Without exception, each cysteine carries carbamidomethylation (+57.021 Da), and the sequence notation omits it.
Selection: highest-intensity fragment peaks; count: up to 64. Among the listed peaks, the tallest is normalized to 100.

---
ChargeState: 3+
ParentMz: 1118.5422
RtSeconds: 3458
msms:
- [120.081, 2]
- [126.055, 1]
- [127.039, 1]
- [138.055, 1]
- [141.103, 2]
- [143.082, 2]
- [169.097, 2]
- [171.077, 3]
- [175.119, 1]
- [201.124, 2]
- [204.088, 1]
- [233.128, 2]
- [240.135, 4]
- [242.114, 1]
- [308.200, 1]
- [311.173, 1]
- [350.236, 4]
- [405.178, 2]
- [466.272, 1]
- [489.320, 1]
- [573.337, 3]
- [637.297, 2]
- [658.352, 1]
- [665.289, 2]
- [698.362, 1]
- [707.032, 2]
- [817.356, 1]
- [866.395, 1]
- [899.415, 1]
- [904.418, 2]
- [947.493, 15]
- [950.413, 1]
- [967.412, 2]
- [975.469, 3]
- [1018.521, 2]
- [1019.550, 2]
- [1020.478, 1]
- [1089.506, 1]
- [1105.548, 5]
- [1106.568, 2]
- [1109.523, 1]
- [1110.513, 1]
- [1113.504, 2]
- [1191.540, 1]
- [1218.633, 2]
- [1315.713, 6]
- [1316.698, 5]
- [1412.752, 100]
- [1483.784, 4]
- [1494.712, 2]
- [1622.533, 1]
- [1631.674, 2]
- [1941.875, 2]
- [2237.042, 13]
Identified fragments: 141.103 internal PA-CO, 143.082 internal AA, 169.097 internal PA, 175.119 y1+, 201.124 internal LS, 240.135 internal PAA, 242.114 internal SGP, 311.173 internal PAAA, 405.178 b4+, 573.337 y5+, 658.352 y12++, 665.289 internal PYSGPY, 698.362 y13-NH3++, 947.493 y8+, 967.412 b9+, 1018.521 y9+, 1105.548 y10+, 1218.633 y11+, 1315.713 y12+, 1412.752 y13+, 1483.784 y14+, 1631.674 b15+, 1941.875 b19+
What it could be: {"GPYSNPYSTPYSGPYPAAAPPLSAPNYPTISR": "high"}
Modified residues: none
Elemental formula: C155H221N37O47
Calculated mass: 3352.6041 Da
Error: +0.2 ppm
Explained intensity: 71%
Protein: Fibulin-5 (FBLN5, Q9UBX5)
Position in protein: 78-109
Measured neutral mass: 3352.605 Da
Order taken from the database: G1-S4, N5-T9, P10-Y15, P16-A18, P25-Y27, P28-S31

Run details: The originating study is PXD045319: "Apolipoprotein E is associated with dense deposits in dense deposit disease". The sample derives from Homo sapiens. Sample details: material: laser-microdissected glomeruli (FFPE kidney biopsy). Enzymatic digestion was performed using trypsin.